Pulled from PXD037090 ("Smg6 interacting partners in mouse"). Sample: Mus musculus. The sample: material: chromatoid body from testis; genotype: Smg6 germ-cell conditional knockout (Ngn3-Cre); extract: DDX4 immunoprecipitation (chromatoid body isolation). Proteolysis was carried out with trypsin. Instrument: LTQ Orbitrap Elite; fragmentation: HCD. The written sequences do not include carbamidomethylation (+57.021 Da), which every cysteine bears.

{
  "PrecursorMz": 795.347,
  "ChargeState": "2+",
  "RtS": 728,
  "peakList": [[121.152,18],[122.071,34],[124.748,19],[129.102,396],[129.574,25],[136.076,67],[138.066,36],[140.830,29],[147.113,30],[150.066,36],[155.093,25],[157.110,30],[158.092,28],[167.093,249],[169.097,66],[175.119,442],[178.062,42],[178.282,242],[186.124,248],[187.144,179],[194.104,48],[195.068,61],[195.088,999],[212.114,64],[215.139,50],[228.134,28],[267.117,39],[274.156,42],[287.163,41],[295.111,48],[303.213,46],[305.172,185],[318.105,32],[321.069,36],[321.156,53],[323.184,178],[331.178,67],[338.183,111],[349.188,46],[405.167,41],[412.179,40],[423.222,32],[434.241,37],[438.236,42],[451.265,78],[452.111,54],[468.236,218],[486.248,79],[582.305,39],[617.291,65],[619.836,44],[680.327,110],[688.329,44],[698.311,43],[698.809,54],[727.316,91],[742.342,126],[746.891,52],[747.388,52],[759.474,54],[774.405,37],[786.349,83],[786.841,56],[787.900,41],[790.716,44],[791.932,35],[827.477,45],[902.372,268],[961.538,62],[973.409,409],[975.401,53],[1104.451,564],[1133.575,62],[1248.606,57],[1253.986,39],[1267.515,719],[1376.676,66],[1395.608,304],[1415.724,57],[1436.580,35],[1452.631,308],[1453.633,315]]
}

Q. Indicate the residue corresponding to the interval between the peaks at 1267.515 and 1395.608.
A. It works out to 128.093, which fits lysine (K) (residue mass 128.095).

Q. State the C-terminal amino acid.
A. Arginine, symbol R.

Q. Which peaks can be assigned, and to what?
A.
imm(Y): 136.076
y(1)-H2O: 157.110
y(1)-NH3: 158.092
a(2): 167.093
y(1): 175.119
internal GK: 186.124
b(2): 195.088
internal YM-CO: 267.117
internal YM: 295.111
b(3)-H2O: 305.172
internal CC: 321.069
y(2)-NH3: 321.156
b(3): 323.184
y(2): 338.183
internal GKY: 349.188
internal CML: 405.167
y(3)-NH3: 434.241
y(3): 451.265
internal CCM: 452.111
b(4)-H2O: 468.236
b(4): 486.248
y(4): 582.305
b(5): 617.291
b(6): 688.329
y(10)++: 698.311
y(10)++ M+1: 698.809
y(5): 742.342
parent-H2O++: 786.349
parent-NH3++: 786.841
y(6): 902.372
y(7): 973.409
y(8): 1104.451
y(9): 1267.515
y(10): 1395.608
y(11): 1452.631
y(11) M+1: 1453.633

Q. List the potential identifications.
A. HGKYMACCMLYR
Probability: 0.99
Lower-ranked matches: none in contention

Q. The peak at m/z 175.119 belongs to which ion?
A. At m/z 175.119 the ion is y(1), which denotes the last residue (R), charge 1+.

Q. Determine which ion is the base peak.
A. m/z 195.088 is due to b(2), that is, the first 2 residues (HG), charge 1+.

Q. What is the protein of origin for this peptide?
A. Tubulin alpha-8 chain (Tuba8, Q9JJZ2), residues 309 to 320 (shared; other genes: 2).

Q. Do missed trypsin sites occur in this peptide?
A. Count: 1. Location: after K3.